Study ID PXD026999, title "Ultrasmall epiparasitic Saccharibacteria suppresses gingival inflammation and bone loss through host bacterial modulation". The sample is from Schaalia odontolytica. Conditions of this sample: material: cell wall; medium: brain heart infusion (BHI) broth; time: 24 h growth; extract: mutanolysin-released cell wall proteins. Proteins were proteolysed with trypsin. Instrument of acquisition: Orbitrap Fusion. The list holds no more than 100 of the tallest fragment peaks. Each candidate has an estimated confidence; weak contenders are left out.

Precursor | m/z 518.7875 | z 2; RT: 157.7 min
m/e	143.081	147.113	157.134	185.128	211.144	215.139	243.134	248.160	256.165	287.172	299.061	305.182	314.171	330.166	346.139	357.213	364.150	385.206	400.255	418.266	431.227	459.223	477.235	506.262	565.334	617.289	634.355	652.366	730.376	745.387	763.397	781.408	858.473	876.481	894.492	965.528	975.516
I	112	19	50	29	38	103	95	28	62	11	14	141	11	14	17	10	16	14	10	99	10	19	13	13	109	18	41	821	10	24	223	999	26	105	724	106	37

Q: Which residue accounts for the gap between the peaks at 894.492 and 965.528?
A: Measured gap 71.036 versus residue mass 71.037: a match to alanine (A).

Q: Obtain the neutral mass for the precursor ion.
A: Taking the proton mass 1.00728 off the m/z and then multiplying by 2 gives 1035.560 Da.

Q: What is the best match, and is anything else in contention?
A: AALESFLGTK
How sure: very strong

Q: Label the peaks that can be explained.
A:
- b2, 143.081
- y1, 147.113
- int. AL-CO, 157.134
- int. AL, 185.128
- int. LE-CO, 215.139
- int. LE, 243.134
- y2, 248.160
- b3, 256.165
- y3-H2O, 287.172
- y3, 305.182
- int. ALE, 314.171
- int. LES, 330.166
- int. ESF-H2O, 346.139
- a4, 357.213
- int. ESF, 364.150
- b4, 385.206
- y4-H2O, 400.255
- y4, 418.266
- int. LESF, 477.235
- y5, 565.334
- y6-H2O, 634.355
- y6, 652.366
- y7-H2O, 763.397
- y7, 781.408
- y8-H2O, 876.481
- y8, 894.492
- y9, 965.528